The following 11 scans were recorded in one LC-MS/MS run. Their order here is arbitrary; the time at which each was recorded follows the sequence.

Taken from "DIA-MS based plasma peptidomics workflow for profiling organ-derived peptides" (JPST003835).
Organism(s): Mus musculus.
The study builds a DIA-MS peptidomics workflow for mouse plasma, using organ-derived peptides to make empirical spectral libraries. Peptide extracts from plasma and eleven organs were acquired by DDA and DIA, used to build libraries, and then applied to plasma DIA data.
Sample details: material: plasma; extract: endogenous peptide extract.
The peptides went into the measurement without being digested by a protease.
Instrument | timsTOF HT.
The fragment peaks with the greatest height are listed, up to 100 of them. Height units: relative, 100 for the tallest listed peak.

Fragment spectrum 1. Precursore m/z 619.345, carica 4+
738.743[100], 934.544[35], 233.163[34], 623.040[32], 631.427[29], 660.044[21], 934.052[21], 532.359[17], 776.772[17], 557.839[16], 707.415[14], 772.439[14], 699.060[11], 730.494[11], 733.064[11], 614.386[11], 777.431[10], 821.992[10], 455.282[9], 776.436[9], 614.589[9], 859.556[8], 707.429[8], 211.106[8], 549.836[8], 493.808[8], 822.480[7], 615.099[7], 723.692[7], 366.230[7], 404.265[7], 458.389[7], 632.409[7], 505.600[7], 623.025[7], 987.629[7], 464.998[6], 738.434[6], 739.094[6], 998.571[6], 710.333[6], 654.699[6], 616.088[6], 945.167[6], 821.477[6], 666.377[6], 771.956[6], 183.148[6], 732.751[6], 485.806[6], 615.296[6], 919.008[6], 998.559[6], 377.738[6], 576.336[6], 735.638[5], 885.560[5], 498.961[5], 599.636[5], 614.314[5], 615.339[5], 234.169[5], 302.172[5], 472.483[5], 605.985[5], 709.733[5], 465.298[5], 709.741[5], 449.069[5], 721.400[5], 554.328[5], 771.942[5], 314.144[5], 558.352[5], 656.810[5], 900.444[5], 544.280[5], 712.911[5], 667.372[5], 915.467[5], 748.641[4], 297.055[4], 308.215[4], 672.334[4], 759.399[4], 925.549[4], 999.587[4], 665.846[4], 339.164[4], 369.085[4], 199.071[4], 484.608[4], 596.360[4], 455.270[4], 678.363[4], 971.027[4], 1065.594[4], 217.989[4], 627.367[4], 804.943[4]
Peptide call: FISMEPKVEWIQQQVVKKRT
Confidence: 99%
Competing matches: -
Ions assigned:
a2 233.163
a2 M+1 234.169
y3 404.265
y8(2+) 493.808
y4 532.359
y9(2+) 557.839
y10(2+) 614.386
y15(3+) 623.040
y5 631.427
b11-NH3(2+) 672.334
y11(2+) 707.415
y17(3+) 709.733
y6 730.494
y18(3+) 738.743
y12(2+) 771.942
y19(3+) 776.436
y19(3+) M+1 776.772
y13(2+) 821.477
b8-NH3 915.467
y15-NH3(2+) 925.549
y15(2+) 934.052
y16(2+) 998.571
Retention time: 30.8 min

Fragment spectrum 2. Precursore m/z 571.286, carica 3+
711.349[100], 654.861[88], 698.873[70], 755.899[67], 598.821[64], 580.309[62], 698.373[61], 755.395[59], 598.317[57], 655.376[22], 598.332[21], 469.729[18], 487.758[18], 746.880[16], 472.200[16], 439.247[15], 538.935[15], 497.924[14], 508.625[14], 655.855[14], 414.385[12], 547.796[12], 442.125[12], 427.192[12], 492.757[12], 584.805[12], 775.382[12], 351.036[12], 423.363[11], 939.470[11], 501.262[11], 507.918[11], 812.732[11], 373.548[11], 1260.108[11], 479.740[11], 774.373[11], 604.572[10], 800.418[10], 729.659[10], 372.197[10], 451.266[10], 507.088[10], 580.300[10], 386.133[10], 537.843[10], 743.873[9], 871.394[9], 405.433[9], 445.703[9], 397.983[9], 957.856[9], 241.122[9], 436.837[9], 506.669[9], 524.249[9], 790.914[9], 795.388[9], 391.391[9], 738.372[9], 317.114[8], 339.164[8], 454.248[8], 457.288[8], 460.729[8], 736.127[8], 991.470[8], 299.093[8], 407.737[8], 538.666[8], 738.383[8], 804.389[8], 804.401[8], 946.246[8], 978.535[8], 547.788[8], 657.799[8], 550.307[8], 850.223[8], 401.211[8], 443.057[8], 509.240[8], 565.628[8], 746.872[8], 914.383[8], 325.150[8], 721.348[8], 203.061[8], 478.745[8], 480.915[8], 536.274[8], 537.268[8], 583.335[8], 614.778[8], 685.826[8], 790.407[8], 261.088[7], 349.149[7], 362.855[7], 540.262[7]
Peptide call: DSNSLTRNIMEYLR
Confidence: 99%
Competing matches: -
Ions assigned:
int. TRN 372.197
b4-H2O 386.133
y3 451.266
y8(2+) 547.796
y4 580.309
y9(2+) 598.317
y9(2+) M+1 598.821
y10(2+) 654.861
y11(2+) 698.373
y11(2+) M+1 698.873
y5 711.349
y12-NH3(2+) 746.880
y12(2+) 755.395
y12(2+) M+1 755.899
b7 774.373
b8-NH3 871.394
Retention time: 38.4 min

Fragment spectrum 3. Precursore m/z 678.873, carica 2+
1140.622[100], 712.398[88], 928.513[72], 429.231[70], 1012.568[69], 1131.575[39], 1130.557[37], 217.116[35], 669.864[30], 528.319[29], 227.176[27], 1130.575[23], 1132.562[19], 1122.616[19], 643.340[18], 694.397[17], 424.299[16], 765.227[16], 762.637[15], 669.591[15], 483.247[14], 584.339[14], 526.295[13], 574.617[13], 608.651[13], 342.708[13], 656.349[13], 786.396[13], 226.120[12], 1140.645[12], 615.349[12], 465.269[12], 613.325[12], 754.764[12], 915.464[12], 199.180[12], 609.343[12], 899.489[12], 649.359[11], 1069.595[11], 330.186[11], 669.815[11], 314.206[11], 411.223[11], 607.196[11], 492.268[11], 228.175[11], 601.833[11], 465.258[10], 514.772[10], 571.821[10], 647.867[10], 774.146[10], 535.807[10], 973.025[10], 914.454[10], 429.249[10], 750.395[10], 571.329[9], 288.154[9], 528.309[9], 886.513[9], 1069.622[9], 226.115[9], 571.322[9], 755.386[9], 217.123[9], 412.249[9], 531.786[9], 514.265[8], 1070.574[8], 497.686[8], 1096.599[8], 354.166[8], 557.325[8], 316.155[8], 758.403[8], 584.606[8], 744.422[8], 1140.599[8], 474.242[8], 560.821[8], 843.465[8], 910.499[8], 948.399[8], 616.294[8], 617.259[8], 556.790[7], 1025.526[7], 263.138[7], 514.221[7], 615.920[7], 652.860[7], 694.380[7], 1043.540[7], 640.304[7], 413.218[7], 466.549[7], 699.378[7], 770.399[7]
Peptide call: ILSDPSKTGIGAPT
Confidence: 99%
Competing matches: -
Ions assigned:
a2 199.180
y2 217.116
int. GAP 226.120
b2 227.176
y3 288.154
b3 314.206
b4-H2O 411.223
b8-NH3(2+) 413.218
b4 429.231
b5 526.295
y12-H2O(2+) 556.790
int. PSKTGI 584.339
b6 613.325
p-H2O(2+) 669.864
y8 744.422
b9 899.489
y10-H2O 910.499
y10 928.513
b10 1012.568
y11-H2O 1025.526
y11 1043.540
b11 1069.595
b12-H2O 1122.616
y12 1130.575
b12 1140.622
Retention time: 20.3 min

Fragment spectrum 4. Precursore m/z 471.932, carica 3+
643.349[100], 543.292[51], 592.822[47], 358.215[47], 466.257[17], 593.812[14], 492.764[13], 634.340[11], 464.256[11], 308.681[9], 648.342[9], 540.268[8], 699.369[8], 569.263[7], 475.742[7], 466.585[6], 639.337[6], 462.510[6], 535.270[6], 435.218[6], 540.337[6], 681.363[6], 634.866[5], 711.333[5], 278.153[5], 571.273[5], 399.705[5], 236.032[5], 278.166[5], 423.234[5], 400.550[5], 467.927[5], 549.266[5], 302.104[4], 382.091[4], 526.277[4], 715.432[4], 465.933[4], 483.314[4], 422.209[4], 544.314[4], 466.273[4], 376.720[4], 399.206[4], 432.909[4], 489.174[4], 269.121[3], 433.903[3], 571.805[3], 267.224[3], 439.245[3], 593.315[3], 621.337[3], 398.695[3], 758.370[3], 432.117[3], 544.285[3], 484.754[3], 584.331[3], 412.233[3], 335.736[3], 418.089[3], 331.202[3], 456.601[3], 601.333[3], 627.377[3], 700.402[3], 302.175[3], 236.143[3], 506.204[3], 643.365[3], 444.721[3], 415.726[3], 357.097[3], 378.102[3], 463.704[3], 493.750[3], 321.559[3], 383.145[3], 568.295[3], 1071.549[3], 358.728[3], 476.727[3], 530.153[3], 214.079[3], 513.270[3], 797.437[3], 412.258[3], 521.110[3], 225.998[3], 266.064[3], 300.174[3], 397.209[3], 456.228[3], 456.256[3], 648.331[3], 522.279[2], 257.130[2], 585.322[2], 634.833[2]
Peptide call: KTVTGPDGRREVV
Confidence: 99%
Competing matches: -
Ions assigned:
y6(2+) 358.215
b4-H2O 412.258
y7(2+) 415.726
y8(2+) 464.256
p-H2O(3+) 465.933
p-NH3(3+) 466.257
y9(2+) 492.764
b10-NH3(2+) 526.277
y10(2+) 543.292
b6 584.331
y11(2+) 592.822
y12-H2O(2+) 634.340
y12-NH3(2+) 634.833
y12(2+) 643.349
b7-H2O 681.363
b7 699.369
y6 715.432
Retention time: 7.5 min

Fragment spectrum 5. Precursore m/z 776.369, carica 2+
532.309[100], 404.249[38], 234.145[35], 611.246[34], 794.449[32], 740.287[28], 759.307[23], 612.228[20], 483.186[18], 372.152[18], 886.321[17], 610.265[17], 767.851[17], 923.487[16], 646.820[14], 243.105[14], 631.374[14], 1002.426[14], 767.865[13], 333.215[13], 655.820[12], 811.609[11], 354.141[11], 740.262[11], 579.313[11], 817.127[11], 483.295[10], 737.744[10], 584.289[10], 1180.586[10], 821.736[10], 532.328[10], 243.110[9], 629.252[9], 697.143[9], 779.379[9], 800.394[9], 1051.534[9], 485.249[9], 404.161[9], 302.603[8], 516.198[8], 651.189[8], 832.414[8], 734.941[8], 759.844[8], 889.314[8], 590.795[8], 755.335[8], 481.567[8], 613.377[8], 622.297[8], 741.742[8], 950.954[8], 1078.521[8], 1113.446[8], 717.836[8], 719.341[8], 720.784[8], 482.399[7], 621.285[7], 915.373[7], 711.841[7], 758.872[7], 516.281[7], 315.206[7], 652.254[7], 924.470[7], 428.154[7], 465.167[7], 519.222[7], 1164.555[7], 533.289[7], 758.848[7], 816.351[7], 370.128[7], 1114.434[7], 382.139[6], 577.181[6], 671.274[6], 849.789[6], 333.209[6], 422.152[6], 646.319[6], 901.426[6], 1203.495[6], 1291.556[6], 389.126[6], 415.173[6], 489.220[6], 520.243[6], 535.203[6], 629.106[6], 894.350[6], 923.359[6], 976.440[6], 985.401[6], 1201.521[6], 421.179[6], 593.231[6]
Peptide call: ENQEQEYVQAVKS
Confidence: 99%
Competing matches: -
Ions assigned:
y2 234.145
int. NQ 243.110
y3-H2O 315.206
y3 333.215
b3-H2O 354.141
b3 372.152
y4 404.249
b4-H2O 483.186
int. QEYV 520.243
y5 532.309
y10(2+) 590.795
b5-H2O 611.246
b5-NH3 612.228
y6-H2O 613.377
b5 629.252
y6 631.374
y11-NH3(2+) 646.319
y12(2+) 711.841
b6-H2O 740.287
p-NH3(2+) 767.851
y7 794.449
y8 923.487
b8-H2O 1002.426
y9 1051.534
y10 1180.586
b10-H2O 1201.521
Retention time: 14.4 min

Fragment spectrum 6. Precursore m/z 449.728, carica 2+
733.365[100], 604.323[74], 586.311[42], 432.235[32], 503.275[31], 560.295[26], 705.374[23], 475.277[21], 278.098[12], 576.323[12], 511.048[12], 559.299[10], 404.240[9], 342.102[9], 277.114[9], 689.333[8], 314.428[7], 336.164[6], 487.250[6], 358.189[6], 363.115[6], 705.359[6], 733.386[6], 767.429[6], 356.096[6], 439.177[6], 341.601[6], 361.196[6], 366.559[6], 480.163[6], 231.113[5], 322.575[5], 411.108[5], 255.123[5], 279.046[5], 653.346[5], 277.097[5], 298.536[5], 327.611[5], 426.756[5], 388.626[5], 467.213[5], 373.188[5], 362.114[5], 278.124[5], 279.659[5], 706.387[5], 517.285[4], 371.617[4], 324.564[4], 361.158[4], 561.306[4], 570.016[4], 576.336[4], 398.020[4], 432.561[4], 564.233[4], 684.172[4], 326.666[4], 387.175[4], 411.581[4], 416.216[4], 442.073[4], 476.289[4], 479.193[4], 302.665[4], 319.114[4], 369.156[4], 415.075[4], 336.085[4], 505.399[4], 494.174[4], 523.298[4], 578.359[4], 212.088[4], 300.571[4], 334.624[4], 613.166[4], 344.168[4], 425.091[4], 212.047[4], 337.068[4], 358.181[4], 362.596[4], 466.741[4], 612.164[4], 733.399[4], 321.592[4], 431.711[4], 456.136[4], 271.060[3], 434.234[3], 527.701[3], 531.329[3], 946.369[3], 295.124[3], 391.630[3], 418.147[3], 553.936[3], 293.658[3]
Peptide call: RGFAATEF
Confidence: 95%
Competing matches: -
Ions assigned:
y2-H2O 277.114
b6-H2O(2+) 293.658
y2 295.124
b6(2+) 302.665
b3-NH3 344.168
b7-H2O(2+) 358.181
b3 361.196
a4 404.240
b4 432.235
y4 467.213
a5 475.277
b5 503.275
a6 576.323
b6-H2O 586.311
b6 604.323
b7 733.365
Retention time: 21.1 min

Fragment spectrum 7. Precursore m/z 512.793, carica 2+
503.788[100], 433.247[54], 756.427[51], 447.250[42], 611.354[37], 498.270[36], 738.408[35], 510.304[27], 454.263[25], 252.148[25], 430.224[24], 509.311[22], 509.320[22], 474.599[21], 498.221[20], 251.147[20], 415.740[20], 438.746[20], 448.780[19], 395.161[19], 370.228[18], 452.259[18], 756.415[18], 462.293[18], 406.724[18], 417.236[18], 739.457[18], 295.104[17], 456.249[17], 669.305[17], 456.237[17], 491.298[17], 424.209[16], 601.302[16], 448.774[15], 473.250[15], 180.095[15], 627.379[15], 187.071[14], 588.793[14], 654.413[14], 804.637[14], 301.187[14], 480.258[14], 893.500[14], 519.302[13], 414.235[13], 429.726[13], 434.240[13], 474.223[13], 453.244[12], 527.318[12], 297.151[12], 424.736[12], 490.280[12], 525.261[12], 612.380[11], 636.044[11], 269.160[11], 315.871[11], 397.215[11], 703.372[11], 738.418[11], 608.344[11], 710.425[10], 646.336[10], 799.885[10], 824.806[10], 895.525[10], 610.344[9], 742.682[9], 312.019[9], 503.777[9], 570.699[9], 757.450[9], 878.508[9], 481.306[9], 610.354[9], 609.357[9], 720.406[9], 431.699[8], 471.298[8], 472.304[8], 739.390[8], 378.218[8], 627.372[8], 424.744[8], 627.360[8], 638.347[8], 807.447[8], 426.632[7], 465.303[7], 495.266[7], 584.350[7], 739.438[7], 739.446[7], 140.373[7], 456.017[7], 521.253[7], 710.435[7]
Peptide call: EGVKLTQHL
Confidence: 99%
Competing matches: -
Ions assigned:
b2 187.071
y2 269.160
y6(2+) 370.228
y3 397.215
b4 414.235
b8(2+) 447.250
y4-H2O 480.258
y4 498.270
p-H2O(2+) 503.788
b5-H2O 509.311
b5 527.318
b6-H2O 610.354
y5 611.354
b7-H2O 738.418
b7-NH3 739.390
y6 739.446
b7 756.427
y8-NH3 878.508
b8 893.500
y8 895.525
Retention time: 15.4 min

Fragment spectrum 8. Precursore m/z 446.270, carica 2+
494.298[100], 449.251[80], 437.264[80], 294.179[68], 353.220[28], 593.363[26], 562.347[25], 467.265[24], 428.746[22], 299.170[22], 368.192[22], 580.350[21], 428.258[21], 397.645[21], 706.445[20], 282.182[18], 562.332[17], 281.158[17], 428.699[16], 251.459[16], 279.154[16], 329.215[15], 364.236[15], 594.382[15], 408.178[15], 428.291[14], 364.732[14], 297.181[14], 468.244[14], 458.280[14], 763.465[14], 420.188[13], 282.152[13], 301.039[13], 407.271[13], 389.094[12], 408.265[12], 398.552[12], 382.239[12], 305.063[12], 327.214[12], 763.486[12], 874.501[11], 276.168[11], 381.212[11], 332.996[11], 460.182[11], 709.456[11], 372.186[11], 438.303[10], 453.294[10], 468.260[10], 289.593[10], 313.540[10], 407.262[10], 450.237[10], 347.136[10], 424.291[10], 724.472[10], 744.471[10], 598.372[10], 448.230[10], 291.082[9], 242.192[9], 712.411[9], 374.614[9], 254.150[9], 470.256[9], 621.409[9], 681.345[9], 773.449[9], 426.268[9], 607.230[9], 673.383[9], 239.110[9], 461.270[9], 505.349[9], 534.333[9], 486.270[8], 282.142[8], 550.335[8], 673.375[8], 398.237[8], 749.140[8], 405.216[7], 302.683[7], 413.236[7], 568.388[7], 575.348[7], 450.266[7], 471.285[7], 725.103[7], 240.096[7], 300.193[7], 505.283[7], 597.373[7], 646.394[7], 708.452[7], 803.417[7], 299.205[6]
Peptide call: QGLVSLKF
Confidence: 99%
Competing matches: -
Ions assigned:
y2-H2O 276.168
b3-H2O 281.158
b3-NH3 282.142
y2 294.179
y5(2+) 297.181
b3 299.170
int. LVS 300.193
int. SLK 329.215
b4-NH3 381.212
y7(2+) 382.239
b4 398.237
y3 407.262
p-H2O(2+) 437.264
b5-H2O 467.265
b5-NH3 468.244
y4 494.298
y5-H2O 575.348
b6-H2O 580.350
y5 593.363
y6 706.445
y7 763.465
Retention time: 33.5 min

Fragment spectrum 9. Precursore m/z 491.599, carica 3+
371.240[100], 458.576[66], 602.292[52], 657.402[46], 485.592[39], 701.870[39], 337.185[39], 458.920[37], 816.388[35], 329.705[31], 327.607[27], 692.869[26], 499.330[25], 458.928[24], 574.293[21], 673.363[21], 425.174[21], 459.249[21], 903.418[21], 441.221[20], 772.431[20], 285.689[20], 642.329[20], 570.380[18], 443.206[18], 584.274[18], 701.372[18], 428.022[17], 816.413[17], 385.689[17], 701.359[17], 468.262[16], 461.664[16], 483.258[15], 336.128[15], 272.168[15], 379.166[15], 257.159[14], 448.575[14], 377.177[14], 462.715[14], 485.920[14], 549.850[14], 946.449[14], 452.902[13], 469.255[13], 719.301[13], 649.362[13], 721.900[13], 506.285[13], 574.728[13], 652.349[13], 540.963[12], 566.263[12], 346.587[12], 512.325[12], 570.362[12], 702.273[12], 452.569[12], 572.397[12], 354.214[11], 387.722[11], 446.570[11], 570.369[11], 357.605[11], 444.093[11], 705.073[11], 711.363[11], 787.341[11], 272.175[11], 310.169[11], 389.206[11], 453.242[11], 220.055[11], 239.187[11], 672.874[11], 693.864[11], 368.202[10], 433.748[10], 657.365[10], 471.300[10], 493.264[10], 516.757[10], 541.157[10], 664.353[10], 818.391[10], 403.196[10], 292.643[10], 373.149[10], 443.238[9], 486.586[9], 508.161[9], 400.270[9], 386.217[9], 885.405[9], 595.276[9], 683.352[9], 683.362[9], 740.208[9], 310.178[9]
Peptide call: AGTRESVDSAKPRV
Confidence: 99%
Competing matches: -
Ions assigned:
y2-NH3 257.159
y5(2+) 285.689
b6-H2O(2+) 292.643
y3-NH3 354.214
b4-H2O 368.202
y3 371.240
b4 386.217
b9-H2O(2+) 443.206
p-H2O(3+) 485.592
p-NH3(3+) 485.920
y4 499.330
y5 570.369
a6 574.293
b6-H2O 584.274
b6 602.292
y6 657.402
y12-NH3(2+) 664.353
y12(2+) 672.874
a7 673.363
b7-H2O 683.352
y13-NH3(2+) 692.869
b7 701.359
y13(2+) 701.372
y7 772.431
b8 816.388
b9-H2O 885.405
b9 903.418
Retention time: 7.1 min

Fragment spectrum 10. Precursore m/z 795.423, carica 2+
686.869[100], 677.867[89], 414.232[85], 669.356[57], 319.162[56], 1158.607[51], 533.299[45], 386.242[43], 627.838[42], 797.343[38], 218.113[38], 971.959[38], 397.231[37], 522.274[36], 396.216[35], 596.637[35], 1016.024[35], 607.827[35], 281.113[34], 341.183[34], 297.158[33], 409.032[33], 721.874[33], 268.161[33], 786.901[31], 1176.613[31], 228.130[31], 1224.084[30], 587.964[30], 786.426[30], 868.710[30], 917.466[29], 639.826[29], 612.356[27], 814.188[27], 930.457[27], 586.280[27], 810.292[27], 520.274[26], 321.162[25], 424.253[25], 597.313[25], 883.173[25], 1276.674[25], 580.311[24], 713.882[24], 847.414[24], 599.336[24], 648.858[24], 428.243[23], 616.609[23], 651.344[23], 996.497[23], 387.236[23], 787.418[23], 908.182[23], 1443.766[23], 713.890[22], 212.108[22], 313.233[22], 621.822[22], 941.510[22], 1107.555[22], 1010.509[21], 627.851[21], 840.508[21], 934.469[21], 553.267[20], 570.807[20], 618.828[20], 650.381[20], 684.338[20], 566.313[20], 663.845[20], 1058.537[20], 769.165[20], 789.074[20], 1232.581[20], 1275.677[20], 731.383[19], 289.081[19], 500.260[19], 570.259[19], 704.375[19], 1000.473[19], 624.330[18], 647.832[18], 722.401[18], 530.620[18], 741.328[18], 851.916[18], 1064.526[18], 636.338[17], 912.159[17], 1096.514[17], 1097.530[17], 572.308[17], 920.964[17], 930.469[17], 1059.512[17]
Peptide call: VQSVIDKASETLTAQ
Confidence: 99%
Competing matches: -
Ions assigned:
y2 218.113
b2 228.130
b3-H2O 297.158
y3 319.162
a4 386.242
b4 414.232
b10-H2O(2+) 520.274
y5 533.299
b11-H2O(2+) 570.807
b6-H2O 624.330
b12-NH3(2+) 627.838
b12(2+) 636.338
b13-H2O(2+) 677.867
b13(2+) 686.869
b14-NH3(2+) 713.882
b14(2+) 722.401
p-H2O(2+) 786.426
p-NH3(2+) 786.901
b11 1158.607
y11 1176.613
y12 1275.677
y12 M+1 1276.674
b14 1443.766
Retention time: 24.9 min

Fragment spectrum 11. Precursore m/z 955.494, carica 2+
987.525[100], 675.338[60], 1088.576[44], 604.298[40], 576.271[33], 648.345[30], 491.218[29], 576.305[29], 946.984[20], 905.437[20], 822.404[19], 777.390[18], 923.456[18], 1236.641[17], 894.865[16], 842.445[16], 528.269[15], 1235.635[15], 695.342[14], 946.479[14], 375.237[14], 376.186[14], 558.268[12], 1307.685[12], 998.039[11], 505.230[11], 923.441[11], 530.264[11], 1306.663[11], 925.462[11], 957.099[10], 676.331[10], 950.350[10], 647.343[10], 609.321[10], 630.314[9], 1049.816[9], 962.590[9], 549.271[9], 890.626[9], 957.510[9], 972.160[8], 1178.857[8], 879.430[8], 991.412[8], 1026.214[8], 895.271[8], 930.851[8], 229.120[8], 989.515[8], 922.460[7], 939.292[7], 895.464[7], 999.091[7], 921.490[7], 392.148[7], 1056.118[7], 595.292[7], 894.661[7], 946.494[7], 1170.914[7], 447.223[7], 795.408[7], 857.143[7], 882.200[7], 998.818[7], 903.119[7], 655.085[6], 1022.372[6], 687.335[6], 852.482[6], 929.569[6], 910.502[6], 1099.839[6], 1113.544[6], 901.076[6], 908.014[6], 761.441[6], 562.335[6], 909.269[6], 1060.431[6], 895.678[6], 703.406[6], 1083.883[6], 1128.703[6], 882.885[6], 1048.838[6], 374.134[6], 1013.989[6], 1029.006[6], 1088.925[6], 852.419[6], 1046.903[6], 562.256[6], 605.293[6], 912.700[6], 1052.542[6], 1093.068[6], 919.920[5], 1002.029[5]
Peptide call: VEFDLAFTPEISWSLR
Confidence: 99%
Competing matches: -
Ions assigned:
b2 229.120
int. EFD-H2O 374.134
y3 375.237
b3 376.186
int. EFD 392.148
int. FDLA 447.223
b4 491.218
int. EFDL 505.230
a5 576.305
b5 604.298
y10-H2O(2+) 609.321
a6 647.343
y5 648.345
b6 675.338
y6 761.441
b7 822.404
b8-H2O 905.437
b8 923.456
p-H2O(2+) 946.479
p-NH3(2+) 946.984
y8 987.525
y9 1088.576
y10 1235.635
y10 M+1 1236.641
y11 1306.663
Retention time: 53.1 min